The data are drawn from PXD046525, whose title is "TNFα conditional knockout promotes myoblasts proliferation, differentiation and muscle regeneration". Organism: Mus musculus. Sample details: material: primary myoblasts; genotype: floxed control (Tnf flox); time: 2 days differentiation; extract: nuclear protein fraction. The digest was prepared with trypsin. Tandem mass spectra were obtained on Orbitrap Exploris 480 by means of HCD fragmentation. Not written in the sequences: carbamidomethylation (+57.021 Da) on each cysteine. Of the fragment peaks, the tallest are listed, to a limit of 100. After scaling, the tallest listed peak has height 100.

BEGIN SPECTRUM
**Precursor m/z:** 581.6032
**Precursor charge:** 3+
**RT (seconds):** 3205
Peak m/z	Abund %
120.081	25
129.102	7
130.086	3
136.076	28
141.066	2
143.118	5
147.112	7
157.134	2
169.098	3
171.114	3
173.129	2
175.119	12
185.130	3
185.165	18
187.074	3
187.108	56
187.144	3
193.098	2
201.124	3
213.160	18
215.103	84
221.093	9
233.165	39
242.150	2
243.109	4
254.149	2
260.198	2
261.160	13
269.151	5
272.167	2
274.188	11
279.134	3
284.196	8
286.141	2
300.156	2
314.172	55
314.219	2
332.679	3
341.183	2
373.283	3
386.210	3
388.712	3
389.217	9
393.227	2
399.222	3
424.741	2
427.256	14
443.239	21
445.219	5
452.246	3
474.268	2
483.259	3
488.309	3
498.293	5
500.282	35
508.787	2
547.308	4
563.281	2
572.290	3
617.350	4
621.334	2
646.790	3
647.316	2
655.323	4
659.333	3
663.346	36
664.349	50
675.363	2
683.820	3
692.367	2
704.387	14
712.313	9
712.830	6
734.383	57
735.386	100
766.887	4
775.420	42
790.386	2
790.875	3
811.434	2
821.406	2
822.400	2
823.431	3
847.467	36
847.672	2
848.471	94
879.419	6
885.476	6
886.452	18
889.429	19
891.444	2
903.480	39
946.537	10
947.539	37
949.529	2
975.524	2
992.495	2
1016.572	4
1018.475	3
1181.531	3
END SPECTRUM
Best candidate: YGVGGQYEPHFDFAR (prob. 85%)
Elemental formula: C81H107N21O23
Monoisotopic mass: 1741.7849 Da
Explained intensity: 10%
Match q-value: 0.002
Protein match: Prolyl 4-hydroxylase subunit alpha-1 (P4ha1, Q60715)
Organism: Mus musculus
Observed mass: 1741.788 Da
Termini: one end was not made by the enzyme
Order not shown by the fragments: Y1-G2, G5-Q6, P9-H10, F11-D12, F13-A14
Ion assignments:
| m/z | ion |
|---|---|
| 136.076 | imm Y |
| 120.081 | imm F |
| 889.429 | y7 |
| 175.119 | y1 |
| 712.313 | y12++ |
| 221.093 | b2 |
| 445.219 | y7++ |
| 655.323 | y5 |
| 1181.531 | y9 |
| 683.820 | y11++ |
| 646.790 | y10-NH3++ |
| 1018.475 | y8 |
| 193.098 | a2 |
| 393.227 | y3 |